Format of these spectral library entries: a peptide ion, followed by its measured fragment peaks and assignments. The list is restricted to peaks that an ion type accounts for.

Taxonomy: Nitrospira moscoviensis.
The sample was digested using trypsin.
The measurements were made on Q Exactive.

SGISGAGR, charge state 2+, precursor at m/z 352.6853
86.096,100% Imm-L/I;
447.228,41% y5;
360.196,11% y4;
145.060,6% b2;
175.118,6% y1;
60.045,6% a1;
173.127,4% int. IS-28;
117.065,4% a2;
303.175,4% y3;
143.117,4% int. GI-28;
158.091,4% y1-17;
201.122,3% int. IS;
215.112,3% y2-17;
258.143,3% b3;
560.312,2% y6;
112.086,2% Imm-R-17;
286.148,2% y3-17;
429.217,2% y5-18;
430.202,1% y5-17;
617.328,1% y7;
232.139,1% y2;
171.112,1% int. GI;
273.118,1% int. SGAG;
343.171,1% y4-17
Assignment confidence: 0.99

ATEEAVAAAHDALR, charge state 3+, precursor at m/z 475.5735
824.432,100% y8;
145.097,82% a2;
753.396,82% y7;
173.091,74% b2;
682.359,70% y6;
412.720,64% y8^2+;
175.118,59% y1;
611.322,58% y5;
102.055,56% Imm-E;
155.081,54% b2-18;
359.237,52% y3;
306.166,48% y5^2+;
377.203,42% y7^2+;
110.071,29% Imm-H;
330.128,29% int. EEA;
341.684,27% y6^2+;
284.122,27% b3-18;
462.257,27% y9^2+;
312.120,22% int. EEA-18;
923.498,22% y9;
242.149,20% int. AVA;
497.774,19% y10^2+;
994.533,19% y10;
562.294,11% y11^2+
Assignment confidence: 0.99

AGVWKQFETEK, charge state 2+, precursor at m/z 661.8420
159.092,100% Imm-W;
129.103,65% y1-18;
120.081,57% Imm-F;
147.113,35% y1;
909.471,23% y7;
130.087,22% y1-17;
781.375,18% y6;
377.205,17% y3;
764.351,16% y6-17;
315.182,14% int. WK;
653.316,14% y5;
228.136,13% b3;
258.144,13% y2-18;
414.214,12% b4;
1095.548,11% y8;
763.367,10% y6-18;
102.056,10% Imm-E;
506.245,8% y4;
129.067,7% b2;
101.072,6% a2;
276.158,6% y2;
670.363,5% b6;
548.276,5% y8^2+;
213.088,5% int. ET-18;
443.241,4% int. WKQ;
533.271,4% int. KQFE;
286.155,4% int. VW;
231.098,4% int. ET;
276.133,4% int. QF;
386.219,3% a4;
652.355,3% b6-18
Assignment confidence: 0.99

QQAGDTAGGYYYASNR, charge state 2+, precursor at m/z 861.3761
1050.457,100% y9;
240.096,86% b2-17;
239.112,67% b2-18;
1121.502,61% y10;
1465.628,45% y14;
1222.542,43% y11;
175.119,42% y1;
311.134,41% b3-17;
773.350,41% y6;
129.065,36% int. AG;
852.872,36% p-17^2+;
610.294,35% y5;
173.090,35% int. TA;
482.198,34% b5-18;
1394.588,31% y13;
993.438,30% y8;
447.230,29% y4;
852.366,29% p-18^2+;
257.123,28% b2;
584.228,24% b6-17;
327.130,23% int. YY;
310.150,23% b3-18;
376.193,21% y3;
328.161,18% b3;
244.092,18% int. AGD;
368.157,17% b4-17;
1337.578,17% y12;
136.074,14% Imm-Y;
200.102,13% int. QA;
936.412,13% y7;
274.102,12% int. GDT;
345.137,12% int. AGDT;
483.180,12% b5-17;
256.090,11% int. GDT-18;
359.170,10% y3-17
Assignment confidence: 0.99